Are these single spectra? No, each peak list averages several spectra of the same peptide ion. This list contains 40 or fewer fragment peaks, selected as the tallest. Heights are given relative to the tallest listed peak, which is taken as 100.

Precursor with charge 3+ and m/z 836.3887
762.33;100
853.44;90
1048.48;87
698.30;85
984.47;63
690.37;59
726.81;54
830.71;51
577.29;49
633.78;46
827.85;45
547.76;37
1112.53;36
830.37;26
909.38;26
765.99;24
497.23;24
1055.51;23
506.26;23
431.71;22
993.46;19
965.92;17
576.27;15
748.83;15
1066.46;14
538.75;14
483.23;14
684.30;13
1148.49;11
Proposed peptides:
- VLHFHNNMTGDEGAMYIAEMVK | 0.99
Molecular formula: C109H167N29O33S3
Matched intensity: 85%
Bond coverage: 12 of 21
Fragment assignments: 431.71: b7^2, 497.23: b8^2, 506.26: y4, 538.75: b9-18^2, 547.76: b9^2, 576.27: b10^2, 577.29: y5, 633.78: b11^2, 690.37: y6, 698.30: b12^2, 726.81: b13^2, 748.83: y14-18^2, 762.33: b14^2, 827.85: b15^2, 830.37: parent-18^3, 830.71: parent-17^3, 853.44: y7, 909.38: b16^2, 965.92: b17^2, 984.47: y8, 993.46: b8, 1055.51: y9, 1112.53: y10

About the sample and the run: Material from Zea mays was analysed. Dissociation method: CID.